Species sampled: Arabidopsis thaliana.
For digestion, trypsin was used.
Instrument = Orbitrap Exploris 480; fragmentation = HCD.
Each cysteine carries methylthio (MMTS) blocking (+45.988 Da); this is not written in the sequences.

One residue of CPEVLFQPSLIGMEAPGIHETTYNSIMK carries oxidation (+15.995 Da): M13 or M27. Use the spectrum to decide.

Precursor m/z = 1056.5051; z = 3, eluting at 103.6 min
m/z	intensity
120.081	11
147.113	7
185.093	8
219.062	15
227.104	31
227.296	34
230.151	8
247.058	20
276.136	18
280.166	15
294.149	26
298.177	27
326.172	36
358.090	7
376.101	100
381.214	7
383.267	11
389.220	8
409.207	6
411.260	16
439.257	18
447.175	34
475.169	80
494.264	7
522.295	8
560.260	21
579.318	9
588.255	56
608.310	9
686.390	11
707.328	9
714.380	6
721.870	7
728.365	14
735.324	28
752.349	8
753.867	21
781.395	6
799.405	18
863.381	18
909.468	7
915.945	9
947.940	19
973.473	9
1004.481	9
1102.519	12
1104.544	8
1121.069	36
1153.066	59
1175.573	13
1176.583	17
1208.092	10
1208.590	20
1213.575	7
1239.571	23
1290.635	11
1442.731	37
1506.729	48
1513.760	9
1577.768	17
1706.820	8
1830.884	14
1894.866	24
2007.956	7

Ion(s) y2 at 294.149, y10 at 1239.571 and y13 at 1506.729: match for M27, no match for M13. The peptide is CPEVLFQPSLIGMEAPGIHETTYNSIM(+15.99)K; the site is M27.

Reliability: firm, 99%
Marked peaks:
ion	m/z
imm. F	120.081
y1	147.113
PS internal	185.093
a2	219.062
PE internal	227.104
y2-CH4SO	230.151
b2	247.058
y2-H2O	276.136
PSL-H2O internal	280.166
y2	294.149
PSL internal	298.177
PEV internal	326.172
b3-H2O	358.090
b3	376.101
y3-H2O	389.220
PSLI internal	411.260
PEVL internal	439.257
a4	447.175
b4	475.169
y4	494.264
a5	560.260
b5	588.255
y5	608.310
a6	707.328
PEVLFQ internal	714.380
y13-CH4SO++	721.870
b6	735.324
y13++	753.867
b7	863.381
y8-CH4SO	909.468
y17-CH4SO++	915.945
y17++	947.940
y8	973.473
y18++	1004.481
y9	1102.519
y20++	1104.544
y21-CH4SO++	1121.069
y21++	1153.066
y10-CH4SO	1175.573
y10-CH4SO isotope	1176.583
y22-H2O++	1208.092
y22-NH3++	1208.590
y10	1239.571
y23++	1290.635
y13-CH4SO	1442.731
y13	1506.729
y14-CH4SO	1513.760
y14	1577.768
y15	1706.820
y17-CH4SO	1830.884
y17	1894.866
y18	2007.956